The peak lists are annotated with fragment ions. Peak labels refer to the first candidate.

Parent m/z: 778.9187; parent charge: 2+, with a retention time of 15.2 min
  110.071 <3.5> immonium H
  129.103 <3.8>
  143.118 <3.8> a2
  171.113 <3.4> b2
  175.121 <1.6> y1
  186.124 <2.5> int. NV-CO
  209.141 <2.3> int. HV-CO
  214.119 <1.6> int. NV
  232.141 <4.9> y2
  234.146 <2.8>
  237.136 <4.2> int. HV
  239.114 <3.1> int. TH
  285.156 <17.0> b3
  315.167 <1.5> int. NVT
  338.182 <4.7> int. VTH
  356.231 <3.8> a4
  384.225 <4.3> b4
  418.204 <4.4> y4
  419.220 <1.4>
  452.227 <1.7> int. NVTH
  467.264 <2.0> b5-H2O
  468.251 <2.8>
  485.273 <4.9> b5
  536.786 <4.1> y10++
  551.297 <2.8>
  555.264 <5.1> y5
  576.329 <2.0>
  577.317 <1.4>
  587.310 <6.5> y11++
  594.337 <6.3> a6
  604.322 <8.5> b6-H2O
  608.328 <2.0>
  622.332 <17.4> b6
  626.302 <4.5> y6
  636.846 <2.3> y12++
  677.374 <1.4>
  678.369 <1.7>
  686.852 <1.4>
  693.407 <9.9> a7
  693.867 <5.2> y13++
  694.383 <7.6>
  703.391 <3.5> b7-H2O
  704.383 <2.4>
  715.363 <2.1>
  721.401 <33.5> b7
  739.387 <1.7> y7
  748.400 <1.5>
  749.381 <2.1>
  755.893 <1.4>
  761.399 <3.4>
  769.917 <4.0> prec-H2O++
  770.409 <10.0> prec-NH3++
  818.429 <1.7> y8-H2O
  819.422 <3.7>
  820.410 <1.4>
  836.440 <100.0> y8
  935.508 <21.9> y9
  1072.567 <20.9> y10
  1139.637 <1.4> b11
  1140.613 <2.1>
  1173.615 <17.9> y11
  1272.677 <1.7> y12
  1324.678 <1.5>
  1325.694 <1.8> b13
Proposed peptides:
* GINVTHVPIAHGEGR (99%)
PTMs: none; Elemental formula: C67H109N23O20; Error: +0.6 ppm; Matched intensity: 87%; Cleavages seen: 12 of 14; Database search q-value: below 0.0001; From protein: Phosphoribosylformylglycinamidine synthase subunit PurQ (purQ, Q6M0U0); Residues: 151-165; Organism: Methanococcus maripaludis; Neutral mass: 1555.823 Da

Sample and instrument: The study's record names Nitratidesulfovibrio vulgaris str. Hildenborough and Methanococcus maripaludis S2. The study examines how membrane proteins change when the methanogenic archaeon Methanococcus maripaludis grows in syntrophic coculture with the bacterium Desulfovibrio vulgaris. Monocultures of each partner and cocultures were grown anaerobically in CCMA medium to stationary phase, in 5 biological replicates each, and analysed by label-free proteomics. The sample: treatment: monoculture; material: whole cells; medium: CCMA medium, anaerobic, 37 °C; time: stationary phase. Protease: trypsin. Which instrument and fragmentation? Orbitrap Exploris 480 and HCD.